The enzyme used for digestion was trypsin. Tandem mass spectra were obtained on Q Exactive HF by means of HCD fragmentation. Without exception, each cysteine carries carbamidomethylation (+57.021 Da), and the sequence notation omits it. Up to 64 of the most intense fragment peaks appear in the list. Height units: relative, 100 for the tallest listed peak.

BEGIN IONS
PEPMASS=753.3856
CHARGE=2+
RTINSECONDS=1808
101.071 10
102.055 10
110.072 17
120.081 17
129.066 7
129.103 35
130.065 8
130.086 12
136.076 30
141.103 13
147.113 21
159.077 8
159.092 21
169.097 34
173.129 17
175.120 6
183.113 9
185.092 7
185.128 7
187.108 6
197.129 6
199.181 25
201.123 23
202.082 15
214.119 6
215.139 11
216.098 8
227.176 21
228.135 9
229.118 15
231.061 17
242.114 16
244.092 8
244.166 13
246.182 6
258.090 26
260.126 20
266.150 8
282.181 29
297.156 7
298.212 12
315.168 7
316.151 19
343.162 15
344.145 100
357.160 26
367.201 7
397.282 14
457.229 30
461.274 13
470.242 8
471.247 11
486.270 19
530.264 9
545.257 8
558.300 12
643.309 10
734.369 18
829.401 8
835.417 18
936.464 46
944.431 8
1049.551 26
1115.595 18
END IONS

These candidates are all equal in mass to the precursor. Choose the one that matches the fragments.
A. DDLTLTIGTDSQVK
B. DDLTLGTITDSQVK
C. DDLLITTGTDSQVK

C, DDLLITTGTDSQVK. Matched b and y ions stand at 6 for A, 5 for B and 10 for C.

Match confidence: 0.99
Explained peaks:
y1 147.113
y2 246.182
y4 461.274
y7 734.369
y8 835.417
y9 936.464
y10 1049.551
b2 231.061
b3 344.145
b4 457.229
y1-H2O 129.103
y1-NH3 130.086
a3 316.151
internal-TTG-H2O 242.114
internal-TTG 260.126
internal-SQV-H2O 297.156
internal-SQV 315.168
Q immonium 101.071